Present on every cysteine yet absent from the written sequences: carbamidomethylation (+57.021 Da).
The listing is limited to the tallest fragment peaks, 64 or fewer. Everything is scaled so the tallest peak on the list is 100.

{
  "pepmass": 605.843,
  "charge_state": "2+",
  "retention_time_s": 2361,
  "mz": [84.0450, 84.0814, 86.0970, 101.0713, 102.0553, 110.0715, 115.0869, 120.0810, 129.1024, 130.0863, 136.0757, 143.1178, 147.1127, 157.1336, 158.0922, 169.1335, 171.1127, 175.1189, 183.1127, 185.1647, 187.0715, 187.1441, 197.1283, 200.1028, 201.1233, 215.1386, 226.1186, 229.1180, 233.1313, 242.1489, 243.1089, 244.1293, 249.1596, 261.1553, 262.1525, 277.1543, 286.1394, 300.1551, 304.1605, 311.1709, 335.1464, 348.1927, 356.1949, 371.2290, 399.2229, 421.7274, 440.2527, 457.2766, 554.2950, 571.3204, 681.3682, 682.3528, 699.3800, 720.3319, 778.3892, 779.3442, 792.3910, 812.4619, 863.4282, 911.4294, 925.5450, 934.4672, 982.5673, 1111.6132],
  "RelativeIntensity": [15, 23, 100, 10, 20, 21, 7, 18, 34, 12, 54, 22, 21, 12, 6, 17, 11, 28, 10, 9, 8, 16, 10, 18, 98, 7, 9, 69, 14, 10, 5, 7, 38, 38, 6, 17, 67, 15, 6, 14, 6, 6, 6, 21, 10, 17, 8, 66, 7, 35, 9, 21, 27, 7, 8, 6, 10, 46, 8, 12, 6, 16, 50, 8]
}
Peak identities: {"147.1127": "y1", "261.1553": "y2", "457.2766": "y4", "571.3204": "y5", "699.3800": "y6", "812.4619": "y7", "925.5450": "y8", "982.5673": "y9", "1111.6132": "y10", "229.1180": "b2", "286.1394": "b3", "399.2229": "b4", "129.1024": "y1-H2O", "130.0863": "y1-NH3", "244.1293": "y2-NH3", "440.2527": "y4-NH3", "554.2950": "y5-NH3", "682.3528": "y6-NH3", "201.1233": "a2", "371.2290": "a4", "143.1178": "int GL-CO", "169.1335": "int PV-CO", "171.1127": "int GL", "187.0715": "int EG", "197.1283": "int PV", "242.1489": "int LQ", "243.1089": "int QN", "300.1551": "int EGL", "311.1709": "int NPV", "356.1949": "int LQN", "84.0450": "immonium E-H2O", "84.0814": "immonium K-NH3", "86.0970": "immonium L/I", "101.0713": "immonium Q", "102.0553": "immonium E"}
ID: VEGLLQNPVNK
Probability correct: 99%
Share of listed intensity explained: 70% | Bonds covered: 9 of 10 | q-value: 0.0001 | Protein: Xylose isomerase (Moth_2026, Q2RGW7)

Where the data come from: Material from Moorella thermoacetica ATCC 39073 was analysed. Spores lysed by bead beating, proteins given a short SDS-PAGE migration and in-gel trypsin digestion; nanoLC C18 75-min gradient on a Q Exactive Plus, data-dependent HCD, label-free spectral counting. Experimental condition: strain: ATCC 39073; material: spores; treatment: sporulation at 55 °C; medium: meat liver agar; extract: total spore protein extract. The proteins underwent trypsin digestion. Spectra from Exactive Plus, fragmentation method HCD.